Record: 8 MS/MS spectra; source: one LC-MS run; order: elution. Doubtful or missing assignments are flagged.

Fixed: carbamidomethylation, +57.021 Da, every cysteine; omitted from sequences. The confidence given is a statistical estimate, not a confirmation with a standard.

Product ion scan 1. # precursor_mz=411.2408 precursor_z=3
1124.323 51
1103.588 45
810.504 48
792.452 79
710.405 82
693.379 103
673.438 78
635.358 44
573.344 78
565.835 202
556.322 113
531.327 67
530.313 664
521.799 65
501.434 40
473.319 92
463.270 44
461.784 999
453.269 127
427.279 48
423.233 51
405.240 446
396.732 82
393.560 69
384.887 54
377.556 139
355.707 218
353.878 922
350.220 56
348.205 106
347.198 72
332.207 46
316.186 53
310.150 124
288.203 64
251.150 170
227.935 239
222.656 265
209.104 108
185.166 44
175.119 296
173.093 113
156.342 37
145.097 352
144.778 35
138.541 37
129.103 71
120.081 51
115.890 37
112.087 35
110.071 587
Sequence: TAHLVHELRR
Conf.: near certain, 99%
Interpreted peaks: 110.071 is immonium H, 112.087 is immonium R-NH3, 145.097 is a2, 173.093 is b2, 175.119 is y1, 209.104 is internal AH, 222.656 is y3++, 251.150 is internal HL, 310.150 is b3, 347.198 is y5-NH3++, 350.220 is internal HLV, 353.878 is y8+++, 355.707 is y5++, 377.556 is y9+++, 396.732 is y6-NH3++, 405.240 is y6++, 423.233 is b4, 427.279 is y3-NH3, 453.269 is y7-NH3++, 461.784 is y7++, 521.799 is y8-NH3++, 530.313 is y8++, 556.322 is y4-NH3, 565.835 is y9++, 573.344 is y4, 693.379 is y5-NH3, 710.405 is y5, 792.452 is y6-NH3

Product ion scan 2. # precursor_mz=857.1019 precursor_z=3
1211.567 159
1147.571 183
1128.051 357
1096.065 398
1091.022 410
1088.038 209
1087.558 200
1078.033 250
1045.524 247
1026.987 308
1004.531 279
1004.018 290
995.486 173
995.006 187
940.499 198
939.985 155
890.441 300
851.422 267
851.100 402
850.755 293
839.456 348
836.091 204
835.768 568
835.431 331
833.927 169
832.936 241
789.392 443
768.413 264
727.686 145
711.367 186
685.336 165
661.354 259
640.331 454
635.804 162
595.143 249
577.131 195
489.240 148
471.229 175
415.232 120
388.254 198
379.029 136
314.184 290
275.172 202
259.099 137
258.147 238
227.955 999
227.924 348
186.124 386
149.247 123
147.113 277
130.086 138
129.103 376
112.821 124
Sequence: GKQTM[Oxidation]QVDEHARPQTSLEQLQK via the M+1 peak
Conf.: near certain, 99%
Interpreted peaks: 129.103 is y1-H2O, 130.086 is y1-NH3, 147.113 is y1, 186.124 is b2, 258.147 is y2-NH3, 275.172 is y2, 314.184 is b3, 388.254 is y3, 415.232 is b4, 768.413 is y13++, 789.392 is b7, 832.936 is y14++, 835.431 is parent-CH4SO+++, 835.768 is parent-CH4SO+++ isotope, 850.755 is parent-H2O+++, 851.100 is parent-NH3+++, 890.441 is y15++, 939.985 is y16++, 995.006 is y17-H2O++, 995.486 is y17-NH3++, 1004.018 is y17++, 1026.987 is b18++, 1091.022 is b19++, 1096.065 is y19-CH4SO++, 1128.051 is y19++, 1147.571 is b20++

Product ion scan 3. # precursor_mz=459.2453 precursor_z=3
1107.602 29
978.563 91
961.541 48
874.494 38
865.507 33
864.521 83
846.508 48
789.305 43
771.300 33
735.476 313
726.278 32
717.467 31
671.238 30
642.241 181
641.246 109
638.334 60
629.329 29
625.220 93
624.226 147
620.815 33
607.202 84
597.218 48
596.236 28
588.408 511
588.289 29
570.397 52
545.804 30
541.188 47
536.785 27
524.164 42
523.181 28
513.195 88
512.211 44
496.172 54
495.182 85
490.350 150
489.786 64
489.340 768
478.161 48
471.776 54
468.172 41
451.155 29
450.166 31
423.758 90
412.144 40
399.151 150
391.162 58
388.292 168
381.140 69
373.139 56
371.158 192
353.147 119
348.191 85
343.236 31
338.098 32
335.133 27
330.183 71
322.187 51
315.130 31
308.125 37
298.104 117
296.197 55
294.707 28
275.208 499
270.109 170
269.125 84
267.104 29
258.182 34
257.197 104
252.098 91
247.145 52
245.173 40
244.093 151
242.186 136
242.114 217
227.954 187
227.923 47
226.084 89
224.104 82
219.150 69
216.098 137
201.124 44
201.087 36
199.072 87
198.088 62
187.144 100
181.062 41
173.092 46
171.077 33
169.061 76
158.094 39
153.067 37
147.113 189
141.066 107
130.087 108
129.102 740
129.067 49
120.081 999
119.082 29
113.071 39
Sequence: T[Dehydrated]NAENEFVTIKK
Conf.: toss-up, 55%
Runners-up: TNAE[Dehydrated]NEFVTIKK [long shot, 25%]; another sequence or form [long shot, 20%]
The fragments leave the site open.
Interpreted peaks for the first candidate: 120.081 is immonium F, 129.102 is y1-H2O, 130.087 is y1-NH3, 147.113 is y1, 173.092 is internal AE-CO, 181.062 is b2-NH3, 198.088 is b2, 201.087 is internal AE, 201.124 is internal VT, 216.098 is internal EN-CO, 219.150 is internal FV-CO, 226.084 is internal EN-H2O, 242.186 is internal IK, 244.093 is internal EN, 245.173 is y4++, 247.145 is internal FV, 252.098 is b3-NH3, 257.197 is y2-H2O, 258.182 is y2-NH3, 269.125 is b3, 275.208 is y2, 294.707 is y5++, 315.130 is internal NAE, 330.183 is internal FVT-H2O, 343.236 is internal TIK, 348.191 is internal FVT, 373.139 is internal ENE, 381.140 is b4-NH3, 388.292 is y3, 391.162 is internal NEF, 423.758 is y7-H2O++, 489.340 is y4, 489.786 is y8++, 495.182 is b5-NH3, 512.211 is b5, 570.397 is y5-H2O, 588.408 is y5, 624.226 is b6-NH3, 638.334 is y11-NH3++, 641.246 is b6, 717.467 is y6-H2O, 735.476 is y6, 771.300 is b7-NH3, 846.508 is y7-H2O, 864.521 is y7, 961.541 is y8-NH3, 978.563 is y8, 1107.602 is y9

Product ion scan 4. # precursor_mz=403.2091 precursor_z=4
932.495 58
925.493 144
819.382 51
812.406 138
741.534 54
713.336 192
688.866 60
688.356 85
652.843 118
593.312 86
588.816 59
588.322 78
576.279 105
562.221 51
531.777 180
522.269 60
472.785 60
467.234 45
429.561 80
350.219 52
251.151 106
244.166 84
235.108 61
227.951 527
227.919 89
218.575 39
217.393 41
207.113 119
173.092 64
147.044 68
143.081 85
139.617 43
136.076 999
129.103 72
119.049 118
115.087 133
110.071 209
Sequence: YAAELHLVHW[Dioxidation]NPK
Conf.: very likely, 90%
Interpreted peaks: 110.071 is immonium H, 115.087 is internal AA-CO, 129.103 is y1-H2O, 136.076 is immonium Y, 143.081 is internal AA, 207.113 is a2, 235.108 is b2, 244.166 is y2, 251.151 is internal LH, 350.219 is internal HLV, 531.777 is y8++, 576.279 is y4, 588.322 is y9++, 652.843 is y10++, 688.356 is y11++, 713.336 is y5, 812.406 is y6, 925.493 is y7

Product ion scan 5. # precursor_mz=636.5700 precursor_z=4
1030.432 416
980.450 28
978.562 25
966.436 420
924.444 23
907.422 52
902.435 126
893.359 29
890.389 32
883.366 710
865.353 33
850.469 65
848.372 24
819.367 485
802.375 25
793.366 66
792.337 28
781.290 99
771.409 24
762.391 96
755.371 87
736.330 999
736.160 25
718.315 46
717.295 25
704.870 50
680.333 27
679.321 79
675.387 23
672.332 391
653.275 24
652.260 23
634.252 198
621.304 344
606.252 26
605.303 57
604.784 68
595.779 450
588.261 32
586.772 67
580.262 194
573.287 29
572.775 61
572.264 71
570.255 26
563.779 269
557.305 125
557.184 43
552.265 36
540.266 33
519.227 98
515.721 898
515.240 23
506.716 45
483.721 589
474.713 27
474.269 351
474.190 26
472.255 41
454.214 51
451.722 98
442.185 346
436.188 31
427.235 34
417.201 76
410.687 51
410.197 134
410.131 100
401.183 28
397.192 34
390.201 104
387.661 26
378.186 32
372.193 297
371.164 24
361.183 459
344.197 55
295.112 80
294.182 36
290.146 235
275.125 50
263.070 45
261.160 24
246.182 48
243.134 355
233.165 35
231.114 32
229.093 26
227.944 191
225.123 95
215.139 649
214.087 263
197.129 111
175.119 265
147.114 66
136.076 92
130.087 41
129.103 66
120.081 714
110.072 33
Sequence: HHAAYVNNLN[Deamidated]ATEEKYQEALVK
Conf.: likely, 80%
Runners-up: another sequence or form [long shot, 20%]
Interpreted peaks: 110.072 is immonium H, 129.103 is y1-H2O, 130.087 is y1-NH3, 136.076 is immonium Y, 147.114 is y1, 246.182 is y2, 275.125 is b2, 397.192 is b7++, 417.201 is b4, 454.214 is b8++, 580.262 is b5, 704.870 is y12++, 762.391 is y13++, 793.366 is b7, 850.469 is y7, 890.389 is b8-NH3, 907.422 is b8, 924.444 is y16-NH3++, 978.562 is y8

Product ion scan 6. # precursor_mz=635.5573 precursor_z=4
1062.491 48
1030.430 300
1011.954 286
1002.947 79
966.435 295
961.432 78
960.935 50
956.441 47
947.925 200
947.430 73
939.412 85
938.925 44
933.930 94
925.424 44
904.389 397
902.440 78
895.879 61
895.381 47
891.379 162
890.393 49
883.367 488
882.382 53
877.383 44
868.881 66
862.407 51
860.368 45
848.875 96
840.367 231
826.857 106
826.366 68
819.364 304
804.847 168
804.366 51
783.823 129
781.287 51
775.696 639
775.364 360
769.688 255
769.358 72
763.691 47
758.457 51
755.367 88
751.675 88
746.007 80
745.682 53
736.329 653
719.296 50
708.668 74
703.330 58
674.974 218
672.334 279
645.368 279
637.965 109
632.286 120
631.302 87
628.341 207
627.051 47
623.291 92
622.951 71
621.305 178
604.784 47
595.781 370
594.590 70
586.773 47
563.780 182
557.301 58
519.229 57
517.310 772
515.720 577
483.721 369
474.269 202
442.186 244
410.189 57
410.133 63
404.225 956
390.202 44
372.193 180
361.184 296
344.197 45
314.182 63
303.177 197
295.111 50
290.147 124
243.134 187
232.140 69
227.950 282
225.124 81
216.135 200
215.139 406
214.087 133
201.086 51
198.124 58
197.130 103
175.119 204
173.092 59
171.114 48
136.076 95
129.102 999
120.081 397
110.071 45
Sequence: SKAEAESLYQSKYEELQITAGR with a calcium ion in place of two protons (+37.947 Da); the site is not settled
Conf.: very likely, 90%
Interpreted peaks: 136.076 is immonium Y, 175.119 is y1, 198.124 is b2-H2O, 216.135 is b2, 232.140 is y2, 303.177 is y3, 314.182 is y6-H2O++, 404.225 is y4, 517.310 is y5, 519.229 is y9-NH3++, 594.590 is b15+++, 628.341 is y6-NH3, 631.302 is parent-NH3++++, 632.286 is b16+++, 645.368 is y6, 674.974 is b17+++, 703.330 is b7, 708.668 is y18+++, 751.675 is y19+++, 758.457 is y7, 775.364 is y20+++, 775.696 is y20+++ isotope, 862.407 is y14++, 882.382 is b15-H2O++, 891.379 is b15++, 938.925 is b16-H2O++, 939.412 is b16-NH3++, 947.925 is b16++, 1002.947 is b17-H2O++, 1011.954 is b17++, 1062.491 is y18++

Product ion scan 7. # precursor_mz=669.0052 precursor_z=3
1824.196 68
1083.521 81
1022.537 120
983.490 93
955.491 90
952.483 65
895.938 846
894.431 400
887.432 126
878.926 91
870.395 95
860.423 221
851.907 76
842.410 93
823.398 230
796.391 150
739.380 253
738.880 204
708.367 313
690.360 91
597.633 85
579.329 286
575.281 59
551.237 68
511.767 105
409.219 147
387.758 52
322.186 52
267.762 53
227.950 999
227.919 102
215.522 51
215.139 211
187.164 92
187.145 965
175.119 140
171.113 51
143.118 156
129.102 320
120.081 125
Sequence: TIAQDYGVLKADEGISFR with a sodium ion in place of a proton (+21.982 Da); the site is not settled
Conf.: very likely, 90%
Interpreted peaks: 120.081 is immonium F, 143.118 is internal GI-CO, 171.113 is internal GI, 175.119 is y1, 187.145 is a2, 215.139 is b2, 322.186 is y2, 409.219 is y3, 511.767 is y9++, 551.237 is b5, 579.329 is y5, 690.360 is y6-H2O, 708.367 is y6, 796.391 is y14++, 823.398 is y7, 842.410 is b16++, 851.907 is y15-NH3++, 860.423 is y15++, 870.395 is b8, 887.432 is y16-NH3++, 894.431 is y8, 895.938 is y16++, 952.483 is y17++, 955.491 is a9, 983.490 is b9, 1022.537 is y9

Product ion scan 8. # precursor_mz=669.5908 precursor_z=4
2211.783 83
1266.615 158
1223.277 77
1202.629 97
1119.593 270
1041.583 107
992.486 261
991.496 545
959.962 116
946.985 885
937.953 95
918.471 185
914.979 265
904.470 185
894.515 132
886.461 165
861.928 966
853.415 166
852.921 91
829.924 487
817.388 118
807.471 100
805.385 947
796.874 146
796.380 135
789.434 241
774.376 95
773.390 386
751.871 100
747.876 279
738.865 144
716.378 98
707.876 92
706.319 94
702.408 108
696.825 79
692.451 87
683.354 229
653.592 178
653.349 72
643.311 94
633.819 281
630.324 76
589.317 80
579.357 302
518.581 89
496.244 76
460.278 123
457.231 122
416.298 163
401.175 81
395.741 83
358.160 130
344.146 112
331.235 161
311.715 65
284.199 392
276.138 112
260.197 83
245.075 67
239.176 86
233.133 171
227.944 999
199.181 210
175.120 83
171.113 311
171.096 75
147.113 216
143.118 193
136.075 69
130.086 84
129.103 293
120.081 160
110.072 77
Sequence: M[Oxidation]IIYRDLISHDEMFSDIYKIR via the M+1 peak
Conf.: very likely, 95%
Interpreted peaks: 110.072 is immonium H, 120.081 is immonium F, 136.075 is immonium Y, 175.120 is y1, 233.133 is a2, 416.298 is y3, 518.581 is y12+++, 579.357 is y4, 692.451 is y5, 751.871 is b12++, 796.380 is b19+++, 807.471 is y6, 817.388 is b13++, 894.515 is y7, 904.470 is b7-NH3, 991.496 is y16++, 1041.583 is y8

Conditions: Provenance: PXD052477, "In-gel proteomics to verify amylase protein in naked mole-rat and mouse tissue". Species in the dataset: Mus musculus and Heterocephalus glaber. The sample: extract: in-gel tryptic digest. Cleaved with trypsin. The measurements used Orbitrap Exploris 480 as the mass spectrometer and HCD for fragmentation.